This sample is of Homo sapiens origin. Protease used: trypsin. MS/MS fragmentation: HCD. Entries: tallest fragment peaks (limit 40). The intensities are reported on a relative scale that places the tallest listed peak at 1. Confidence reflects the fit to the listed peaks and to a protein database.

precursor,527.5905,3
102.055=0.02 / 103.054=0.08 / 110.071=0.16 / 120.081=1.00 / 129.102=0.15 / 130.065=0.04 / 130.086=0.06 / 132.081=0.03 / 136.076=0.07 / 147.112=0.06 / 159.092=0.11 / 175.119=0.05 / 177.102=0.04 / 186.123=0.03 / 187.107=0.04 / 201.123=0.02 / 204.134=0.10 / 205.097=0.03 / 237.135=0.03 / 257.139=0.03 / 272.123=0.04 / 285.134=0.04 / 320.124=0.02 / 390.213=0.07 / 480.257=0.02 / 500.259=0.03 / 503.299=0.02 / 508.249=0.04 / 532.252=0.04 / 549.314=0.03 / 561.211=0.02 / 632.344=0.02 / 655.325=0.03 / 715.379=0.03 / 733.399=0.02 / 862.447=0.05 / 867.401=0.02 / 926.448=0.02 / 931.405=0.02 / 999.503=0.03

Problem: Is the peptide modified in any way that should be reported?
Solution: Yes. Modification(s): oxidation on M8.

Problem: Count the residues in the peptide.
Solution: The peptide is 13 residues long.

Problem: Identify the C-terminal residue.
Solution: Lysine [K].

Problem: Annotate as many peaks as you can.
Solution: 102.055 Imm-E, 110.071 Imm-H, 120.081 Imm-F, 129.102 y1-H2O, 130.086 y1-NH3, 147.112 y1, 159.092 Imm-W, 177.102 a2, 186.123 y2-H2O, 187.107 y2-NH3, 204.134 y2, 205.097 b2, 237.135 int VH, 257.139 int HF-CO, 272.123 int GDV, 285.134 int HF, 320.124 b3, 390.213 y3, 500.259 b5-H2O, 503.299 y4, 532.252 y8++, 561.211 int HFM[Oxidation]E, 632.344 y5, 655.325 b6, 715.379 y6-CH4SO, 862.447 y7-CH4SO, 926.448 y7, 931.405 b8-H2O, 999.503 y8-CH4SO

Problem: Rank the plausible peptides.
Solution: FGDVVHFM[Oxidation]ELWGK, very high

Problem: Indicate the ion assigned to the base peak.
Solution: mz=120.081; ion=Imm-F; description=the immonium ion of phenylalanine

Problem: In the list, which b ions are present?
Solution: b2, b3 and b6.

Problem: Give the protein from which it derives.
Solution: Integrator complex subunit 9 (INTS9, Q9NV88), residues 402 to 414.